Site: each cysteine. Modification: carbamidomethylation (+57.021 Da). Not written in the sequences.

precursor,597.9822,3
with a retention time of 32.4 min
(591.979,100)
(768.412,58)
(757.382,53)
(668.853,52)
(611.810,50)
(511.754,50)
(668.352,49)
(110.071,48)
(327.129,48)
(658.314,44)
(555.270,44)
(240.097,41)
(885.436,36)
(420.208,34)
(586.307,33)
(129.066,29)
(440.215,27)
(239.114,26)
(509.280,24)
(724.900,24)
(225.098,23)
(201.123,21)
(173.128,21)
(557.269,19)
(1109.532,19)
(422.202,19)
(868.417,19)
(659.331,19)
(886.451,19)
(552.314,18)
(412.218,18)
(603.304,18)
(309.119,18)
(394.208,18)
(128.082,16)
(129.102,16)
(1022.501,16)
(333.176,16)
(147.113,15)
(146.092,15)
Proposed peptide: QQSLLLSHQVTHSGEK - 0.99
Share of listed intensity explained: 84%
Annotation: precursor-H2O+++ at 591.979; y14++ at 768.412; y7+ at 757.382; y12++ 13C at 668.853; y11++ at 611.810; y9++ at 511.754; y12++ at 668.352; imm(H) at 110.071; b3-NH3+ at 327.129; y6+ at 658.314; y10++ at 555.270; b2-NH3+ at 240.097; y8+ at 885.436; y4+ at 420.208; b4-NH3+ at 440.215; b2-H2O+ at 239.114; b9-H2O++ at 509.280; y13++ at 724.900; internal-SH at 225.098; internal-SL at 201.123; internal-SL-CO at 173.128; y5+ at 557.269; y10+ at 1109.532; y8-NH3+ at 868.417; b5-H2O+ at 552.314; y11-NH3++ at 603.304; y1-H2O+ at 129.102; y9+ at 1022.501; y3+ at 333.176; y1+ at 147.113

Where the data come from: organism=Homo sapiens. Proteolytic enzyme: trypsin. Peptides were fragmented with HCD.